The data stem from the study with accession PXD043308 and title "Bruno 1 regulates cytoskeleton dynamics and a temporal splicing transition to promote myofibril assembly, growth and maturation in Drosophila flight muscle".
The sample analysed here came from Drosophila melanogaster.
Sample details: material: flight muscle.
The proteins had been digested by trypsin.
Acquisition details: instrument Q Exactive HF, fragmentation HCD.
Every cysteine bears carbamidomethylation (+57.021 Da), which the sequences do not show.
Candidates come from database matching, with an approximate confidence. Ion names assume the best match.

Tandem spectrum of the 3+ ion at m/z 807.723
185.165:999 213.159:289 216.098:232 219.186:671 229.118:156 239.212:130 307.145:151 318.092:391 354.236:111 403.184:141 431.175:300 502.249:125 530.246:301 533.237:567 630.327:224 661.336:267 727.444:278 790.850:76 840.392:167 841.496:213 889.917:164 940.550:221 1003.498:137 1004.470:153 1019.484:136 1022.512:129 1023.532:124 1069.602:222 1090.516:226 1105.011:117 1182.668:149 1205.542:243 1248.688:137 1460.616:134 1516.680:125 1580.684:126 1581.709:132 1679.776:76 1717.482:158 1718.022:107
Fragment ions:
307.15 → y2
533.24 → y4
661.34 → y5
1003.50 → y8
502.25 → y8++
1090.52 → y9
1205.54 → y10
1580.68 → y13
790.85 → y13++
1679.78 → y14
840.39 → y14++
889.92 → y15++
1105.01 → y19++
213.16 → b2
530.25 → b5
185.17 → a2
229.12 → DL internal
318.09 → SDD internal
431.18 → SDDL internal
Call: LVSDDLVVDM[Oxidation]IDSNLDKPECK
Certainty: 0.99
Also possible: none close
Mods: oxidation on M10
Elemental formula: C101H169N25O39S2
Matched intensity: 55%
Bonds covered: 11 of 20
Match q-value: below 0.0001
Taxon: Drosophila melanogaster
Measured neutral mass: 2420.147 Da